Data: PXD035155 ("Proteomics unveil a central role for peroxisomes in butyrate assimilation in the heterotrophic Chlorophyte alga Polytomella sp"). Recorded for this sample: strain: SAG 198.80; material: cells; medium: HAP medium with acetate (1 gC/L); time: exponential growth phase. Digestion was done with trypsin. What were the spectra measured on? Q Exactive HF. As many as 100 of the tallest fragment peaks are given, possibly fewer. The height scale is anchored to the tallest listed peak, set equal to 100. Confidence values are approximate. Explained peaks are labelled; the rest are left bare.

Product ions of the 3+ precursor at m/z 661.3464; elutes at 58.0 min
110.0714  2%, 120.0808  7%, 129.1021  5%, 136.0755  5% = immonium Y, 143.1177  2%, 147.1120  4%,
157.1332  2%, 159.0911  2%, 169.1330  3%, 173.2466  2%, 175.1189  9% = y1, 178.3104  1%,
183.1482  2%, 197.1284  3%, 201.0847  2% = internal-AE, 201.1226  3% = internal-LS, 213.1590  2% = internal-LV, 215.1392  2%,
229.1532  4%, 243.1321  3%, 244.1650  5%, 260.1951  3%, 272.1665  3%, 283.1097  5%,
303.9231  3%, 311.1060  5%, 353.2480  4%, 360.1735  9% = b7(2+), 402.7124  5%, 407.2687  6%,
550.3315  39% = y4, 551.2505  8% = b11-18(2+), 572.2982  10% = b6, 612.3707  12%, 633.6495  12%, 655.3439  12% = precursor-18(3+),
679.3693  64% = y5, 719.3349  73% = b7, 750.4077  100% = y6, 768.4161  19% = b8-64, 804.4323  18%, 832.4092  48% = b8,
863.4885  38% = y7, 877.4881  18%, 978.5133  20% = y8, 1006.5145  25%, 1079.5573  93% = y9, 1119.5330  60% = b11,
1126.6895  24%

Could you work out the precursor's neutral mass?
Neutral mass: 1981.017 Da; formula: (m/z − 1.00728) × 3.

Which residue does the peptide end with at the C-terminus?
Arginine [R].

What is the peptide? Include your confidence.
{"KGLSADM[Oxidation]LATDLAEYLVR": "99%"}